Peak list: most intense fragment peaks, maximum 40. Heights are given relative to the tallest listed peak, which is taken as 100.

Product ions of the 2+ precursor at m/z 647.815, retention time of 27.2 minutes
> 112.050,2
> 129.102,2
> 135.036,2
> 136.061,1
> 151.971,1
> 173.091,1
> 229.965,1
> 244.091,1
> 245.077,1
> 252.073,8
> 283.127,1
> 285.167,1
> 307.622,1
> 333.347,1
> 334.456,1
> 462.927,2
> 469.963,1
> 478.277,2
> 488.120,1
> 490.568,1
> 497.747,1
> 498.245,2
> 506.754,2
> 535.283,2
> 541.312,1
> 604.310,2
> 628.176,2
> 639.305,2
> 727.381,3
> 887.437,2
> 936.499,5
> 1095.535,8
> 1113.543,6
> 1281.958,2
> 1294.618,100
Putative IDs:
1. RQKQGEGPMTY: 99%
PTMs: none | Formula: C54H87N17O18S | Theoretical neutral mass: 1293.6136 Da | Share of listed intensity explained: 74% | Backbone bonds with an ion: 5 of 10 | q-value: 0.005 | Protein match: Grainyhead-like protein 2 homolog (GRHL2, Q6ISB3) | Protein positions: 259-269 | Organism: Homo sapiens | Measured neutral mass: 1293.615 Da | Order taken from the database: R1-Q2, K3-Q4, G5-E6, G7-M9
Identified fragments: y2+ at 283.127, b2+ at 285.167, b9-H2O++ at 497.747, b9-NH3++ at 498.245, b9++ at 506.754, b4+ at 541.312, precursor-NH3++ at 639.305, b6+ at 727.381, b10-H2O+ at 1095.535, b10+ at 1113.543, precursor+ at 1294.618

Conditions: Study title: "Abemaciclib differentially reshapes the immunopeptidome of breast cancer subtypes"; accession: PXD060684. The sample was prepared from Homo sapiens. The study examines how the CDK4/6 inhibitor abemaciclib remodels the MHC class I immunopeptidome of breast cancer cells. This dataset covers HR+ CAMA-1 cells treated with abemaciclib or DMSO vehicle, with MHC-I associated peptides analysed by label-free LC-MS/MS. Recorded for this sample: strain: CAMA-1; material: cell line; health: breast adenocarcinoma (HR+); treatment: abemaciclib. Was there a digestion step? No, the peptides were measured without protease treatment. MS instrument: LTQ FT.